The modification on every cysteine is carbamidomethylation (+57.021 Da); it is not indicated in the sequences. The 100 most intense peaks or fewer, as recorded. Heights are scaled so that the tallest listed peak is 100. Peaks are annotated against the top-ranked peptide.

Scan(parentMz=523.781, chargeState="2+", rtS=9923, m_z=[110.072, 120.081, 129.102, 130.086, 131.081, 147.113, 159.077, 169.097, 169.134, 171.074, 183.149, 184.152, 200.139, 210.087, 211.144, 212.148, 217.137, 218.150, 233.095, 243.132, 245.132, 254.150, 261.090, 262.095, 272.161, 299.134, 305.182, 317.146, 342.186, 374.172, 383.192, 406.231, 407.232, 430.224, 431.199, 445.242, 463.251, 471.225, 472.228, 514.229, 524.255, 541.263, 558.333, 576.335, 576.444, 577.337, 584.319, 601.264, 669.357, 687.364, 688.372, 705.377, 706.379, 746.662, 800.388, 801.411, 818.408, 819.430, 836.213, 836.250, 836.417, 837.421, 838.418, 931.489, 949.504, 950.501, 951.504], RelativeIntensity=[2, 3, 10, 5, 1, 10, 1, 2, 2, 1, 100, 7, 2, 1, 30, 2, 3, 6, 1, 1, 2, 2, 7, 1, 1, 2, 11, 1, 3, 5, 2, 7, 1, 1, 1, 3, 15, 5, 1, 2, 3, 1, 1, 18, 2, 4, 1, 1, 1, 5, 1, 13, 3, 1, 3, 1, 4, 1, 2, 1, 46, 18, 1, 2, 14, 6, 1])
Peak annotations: y1 at 147.113, y2 at 218.150, y3 at 305.182, y4 at 406.231, y5 at 463.251, y6 at 576.335, y7 at 705.377, y8 at 836.417, y9 at 949.504, b2 at 211.144, b3 at 342.186, b4 at 471.225, y1-H2O at 129.102, y1-NH3 at 130.086, y2-H2O at 200.139, y5-H2O at 445.242, y7-H2O at 687.364, y8-H2O at 818.408, y9-H2O at 931.489, a2 at 183.149, internal-GT-CO at 131.081, internal-GT at 159.077, internal-IM-CO at 217.137, internal-ME-CO at 233.095, internal-EL at 243.132, internal-IM at 245.132, internal-LGT-H2O at 254.150, internal-ME at 261.090, internal-LGT at 272.161, internal-GTSA at 317.146, internal-IME at 374.172, internal-MELG at 431.199, a2 13C at 184.152, b2 13C at 212.148, internal-ME 13C at 262.095, y4 13C at 407.232, b4 13C at 472.228, y6 13C at 577.337, y7-H2O 13C at 688.372, y7 13C at 706.379, y8 13C at 837.421, y8 13C2 at 838.418, y9 13C at 950.501, y9 13C2 at 951.504
Plausible peptides:
  PIMELGTSAK (99%)
Modifications: none
Elemental formula: C45H79N11O15S
Calculated monoisotopic mass: 1045.5478 Da
Cleavages seen: 9 of 9
Protein's organism: Cupriavidus metallidurans
Precursor neutral mass: 1045.547 Da
Termini: one end was not made by the enzyme

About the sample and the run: The sample under study is from Cupriavidus metallidurans CH34. Experimental condition: medium: Tris-buffered mineral salt medium with sodium gluconate. The enzyme used for digestion was trypsin. The instrument was Orbitrap Exploris 480, and the fragmentation method was HCD.